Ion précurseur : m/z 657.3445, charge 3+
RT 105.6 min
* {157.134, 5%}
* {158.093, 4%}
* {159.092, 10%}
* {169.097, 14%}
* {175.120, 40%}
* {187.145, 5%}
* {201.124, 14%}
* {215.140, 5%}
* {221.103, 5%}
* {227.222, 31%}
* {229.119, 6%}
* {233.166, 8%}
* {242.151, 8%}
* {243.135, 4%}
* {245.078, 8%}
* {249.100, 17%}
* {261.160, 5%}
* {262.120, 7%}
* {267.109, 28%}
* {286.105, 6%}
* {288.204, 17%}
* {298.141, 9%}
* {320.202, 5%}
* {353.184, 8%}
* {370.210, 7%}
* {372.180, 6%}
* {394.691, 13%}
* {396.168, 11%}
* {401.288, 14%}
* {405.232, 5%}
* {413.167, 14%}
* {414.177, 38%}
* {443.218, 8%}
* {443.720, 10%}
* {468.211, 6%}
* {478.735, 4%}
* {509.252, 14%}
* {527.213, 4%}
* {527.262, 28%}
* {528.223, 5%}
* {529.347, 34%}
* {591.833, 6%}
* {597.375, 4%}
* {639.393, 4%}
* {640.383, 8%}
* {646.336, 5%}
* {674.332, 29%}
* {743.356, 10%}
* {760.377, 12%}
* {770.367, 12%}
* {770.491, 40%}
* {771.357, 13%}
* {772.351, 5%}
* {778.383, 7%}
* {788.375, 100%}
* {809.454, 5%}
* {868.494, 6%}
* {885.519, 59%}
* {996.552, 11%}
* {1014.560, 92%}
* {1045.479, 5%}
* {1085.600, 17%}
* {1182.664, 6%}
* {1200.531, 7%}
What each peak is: y1-17 158.093; PA internal 169.097; y1 175.120; DL-28 internal 201.124; DL internal 229.119; FL-28 internal 233.166; LQ internal 242.151; ED internal 245.078; b2-18 249.100; FL internal 261.160; FN internal 262.120; b2 267.109; y2 288.204; PAE internal 298.141; LQQ internal 370.210; b6(2+) 394.691; b3-18 396.168; y3 401.288; PAED internal 413.167; b3 414.177; b7(2+) 443.218; b8(2+) 478.735; b4-18 509.252; b4 527.262; y4 529.347; y10(2+) 591.833; y5-17 640.383; a5 646.336; b5 674.332; a6 760.377; b6-18 770.367; y6 770.491; b6 788.375; y7-17 868.494; y7 885.519; y8-18 996.552; y8 1014.560; y9 1085.600; b10 1200.531
Proposed peptide: EHFLFNPAEDLQQIIR 0.99
Modified residues: none | Calculated monoisotopic mass: 1969.0058 Da | Intensity explained: 81% | Bond coverage: 13 of 15 | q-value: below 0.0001 | Protein: Mitochondrial adenyl nucleotide antiporter SLC25A24 (slc25a24, Q66L49) | Position in protein: 150-165 | Species: Danio rerio | Observed mass: 1969.012 Da

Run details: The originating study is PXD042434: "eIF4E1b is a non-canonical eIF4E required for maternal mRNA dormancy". The sample was sourced from Danio rerio. Anti-GFP agarose immunoprecipitation from oocyte or embryo lysates, on-bead tryptic digestion; nanoLC (PepMap C18, 120 min gradient) on Orbitrap Exploris 480 or Orbitrap Eclipse with FAIMS, data-dependent acquisition. The protein sample was treated with trypsin for digestion. The fragmentation method was HCD.